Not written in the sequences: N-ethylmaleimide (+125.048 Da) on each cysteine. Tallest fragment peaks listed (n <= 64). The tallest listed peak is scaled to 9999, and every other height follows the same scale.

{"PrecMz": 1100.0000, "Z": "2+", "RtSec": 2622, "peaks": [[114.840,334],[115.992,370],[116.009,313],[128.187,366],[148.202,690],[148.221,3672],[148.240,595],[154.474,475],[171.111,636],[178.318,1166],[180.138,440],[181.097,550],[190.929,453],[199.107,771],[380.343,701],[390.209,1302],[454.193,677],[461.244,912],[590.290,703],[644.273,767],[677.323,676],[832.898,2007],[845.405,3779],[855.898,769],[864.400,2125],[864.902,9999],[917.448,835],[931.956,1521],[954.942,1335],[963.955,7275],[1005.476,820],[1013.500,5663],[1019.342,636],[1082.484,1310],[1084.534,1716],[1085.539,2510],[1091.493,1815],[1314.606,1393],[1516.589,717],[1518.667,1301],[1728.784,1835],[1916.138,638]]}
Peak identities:
390.21: y(4)
461.24: y(5)
590.29: y(6)
677.32: y(7)
845.41: y(9)
1013.50: y(11)
1084.53: y(12)
864.40: y(18)^2+
855.90: y(18)-NH3^2+
954.94: y(20)-NH3^2+
1005.48: y(21)-NH3^2+
454.19: b(5)-H2O
1091.49: precursor-NH3^2+
644.27: int PLGM(+15.99)ND
Best match: DGTPTPLGM(+15.99)NDAPAPASEAGSAR (probable, 90%)
Modified residues: oxidation on M9 | Error: -2.5 ppm | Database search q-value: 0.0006 | Observed mass: 2197.985 Da | Order not fixed by the main ion series: D1-T5, P6-D11, P13-A14, P15-A16, G20-R23

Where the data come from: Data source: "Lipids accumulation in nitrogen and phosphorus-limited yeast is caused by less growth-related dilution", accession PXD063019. Organisms in this study: Yarrowia lipolytica and Rhodotorula toruloides. Conditions of this sample: strain: IFO0880; material: cells; method: label-free data-dependent acquisition, Orbitrap Fusion Lumos. Proteolysis was carried out with trypsin. How were the ions fragmented? By HCD.